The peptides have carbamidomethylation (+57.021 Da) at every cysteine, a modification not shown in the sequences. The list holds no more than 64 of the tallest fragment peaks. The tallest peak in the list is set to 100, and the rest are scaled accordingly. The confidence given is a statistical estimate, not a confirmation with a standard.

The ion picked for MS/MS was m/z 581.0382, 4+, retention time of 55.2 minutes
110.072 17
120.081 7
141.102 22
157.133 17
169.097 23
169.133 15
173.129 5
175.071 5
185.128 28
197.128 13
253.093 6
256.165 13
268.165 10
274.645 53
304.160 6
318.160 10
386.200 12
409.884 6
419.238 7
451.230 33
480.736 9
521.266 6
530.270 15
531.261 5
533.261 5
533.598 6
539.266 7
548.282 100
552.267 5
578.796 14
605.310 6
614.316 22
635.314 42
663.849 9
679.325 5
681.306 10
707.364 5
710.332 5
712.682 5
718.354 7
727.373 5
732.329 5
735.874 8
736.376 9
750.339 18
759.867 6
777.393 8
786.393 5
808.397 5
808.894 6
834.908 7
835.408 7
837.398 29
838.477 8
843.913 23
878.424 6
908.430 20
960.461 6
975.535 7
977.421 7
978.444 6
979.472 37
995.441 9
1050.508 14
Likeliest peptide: APVVLSRDHHDVSGTDSPFRE 0.99
Modified residues: none
Calculated mass: 2320.1196 Da
Share of listed intensity explained: 64%
Order not shown by the fragments: A1-P2, V4-D8, H10-D11, R20-E21
Fragment assignments:
110.072 17 H immonium
120.081 7 F immonium
141.102 22 a2+
157.133 17 ?
169.097 23 b2+
169.133 15 internal PV-CO
173.129 5 ?
175.071 5 ?
185.128 28 ?
197.128 13 internal PV
253.093 6 internal DH
256.165 13 ?
268.165 10 b3+
274.645 53 y4++
304.160 6 y2+
318.160 10 y5++
386.200 12 ?
409.884 6 ?
419.238 7 ?
451.230 33 y3+
480.736 9 ?
521.266 6 ?
530.270 15 y4-H2O+
531.261 5 y4-NH3+
533.261 5 ?
533.598 6 ?
539.266 7 ?
548.282 100 y4+
552.267 5 ?
578.796 14 ?
605.310 6 b11-H2O++
614.316 22 b11++
635.314 42 y5+
663.849 9 b12++
679.325 5 ?
681.306 10 ?
707.364 5 b13++
710.332 5 ?
712.682 5 ?
718.354 7 y19+++
727.373 5 ?
732.329 5 y6-H2O+
735.874 8 b14++
736.376 9 b14++ 13C
750.339 18 y6+
759.867 6 ?
777.393 8 b15-H2O++
786.393 5 b15++
808.397 5 ?
808.894 6 ?
834.908 7 b16-H2O++
835.408 7 b16-H2O++ 13C
837.398 29 ?
838.477 8 b8+
843.913 23 b16++
878.424 6 b17-H2O++
908.430 20 ?
960.461 6 ?
975.535 7 b9+
977.421 7 ?
978.444 6 ?
979.472 37 ?
995.441 9 y9+
1050.508 14 ?

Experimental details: The specimen is from Homo sapiens. Conditions of this sample: method: Q Exactive, LC-MS/MS. Precursor fragmentation: HCD.